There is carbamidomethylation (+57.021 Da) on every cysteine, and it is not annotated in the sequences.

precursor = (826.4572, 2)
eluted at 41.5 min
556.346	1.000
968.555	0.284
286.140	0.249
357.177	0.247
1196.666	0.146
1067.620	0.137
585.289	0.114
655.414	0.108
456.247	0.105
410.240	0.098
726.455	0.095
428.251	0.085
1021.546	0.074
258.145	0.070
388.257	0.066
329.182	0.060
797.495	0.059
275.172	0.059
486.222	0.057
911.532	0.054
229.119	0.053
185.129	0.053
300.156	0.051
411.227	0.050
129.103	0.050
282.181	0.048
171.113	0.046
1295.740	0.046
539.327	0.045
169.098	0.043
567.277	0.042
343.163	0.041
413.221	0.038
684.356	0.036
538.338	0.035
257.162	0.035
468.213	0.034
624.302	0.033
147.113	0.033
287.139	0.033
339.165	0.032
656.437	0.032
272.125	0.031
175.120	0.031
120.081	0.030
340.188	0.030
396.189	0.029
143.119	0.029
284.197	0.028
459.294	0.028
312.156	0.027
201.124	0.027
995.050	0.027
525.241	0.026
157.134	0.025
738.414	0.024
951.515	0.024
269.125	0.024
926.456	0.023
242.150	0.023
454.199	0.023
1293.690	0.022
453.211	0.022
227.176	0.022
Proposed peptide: GDLAVEVGNAAVPALQK [very high, 99%]
Formula: C72H122N20O24
Calculated monoisotopic mass: 1650.8941 Da
Precursor error: +3.5 ppm
Bond coverage: 14 of 16
Precursor neutral mass: 1650.900 Da
Stretches of unproven order: G1-L3
Matched peaks: y1-H2O at 129.103; internal AV-CO at 143.119; y1 at 147.113; internal LA-CO at 157.134; internal PA at 169.098; internal AV at 171.113; internal LA at 185.129; internal DL-CO at 201.124; internal DL at 229.119; internal LQ at 242.150; y2-H2O at 257.162; a3 at 258.145; y2 at 275.172; internal PAL at 282.181; internal LAV at 284.197; b3 at 286.140; internal DLA at 300.156; a4 at 329.182; b4-H2O at 339.165; b4 at 357.177; y3 at 388.257; internal PALQ at 410.240; a5 at 428.251; b5 at 456.247; y4 at 459.294; y5 at 556.346; b6-H2O at 567.277; b6 at 585.289; y6 at 655.414; b7 at 684.356; y7 at 726.455; y8 at 797.495; y9 at 911.532; b10 at 926.456; y10 at 968.555; y11 at 1067.620; y12 at 1196.666; y13 at 1295.740

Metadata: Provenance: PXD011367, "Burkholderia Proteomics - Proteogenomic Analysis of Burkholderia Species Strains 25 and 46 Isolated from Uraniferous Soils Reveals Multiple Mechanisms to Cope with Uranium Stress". The sample material stems from Burkholderia sp. H5.7(2011). Sample details: strain: SRS-46; genome: SAMN08567954; material: cells; treatment: untreated (no uranium); dose: 0 µM uranium; time: 1 day; medium: 4 M medium with 0.04% yeast extract. The proteins underwent trypsin digestion. The spectra were recorded on Q Exactive.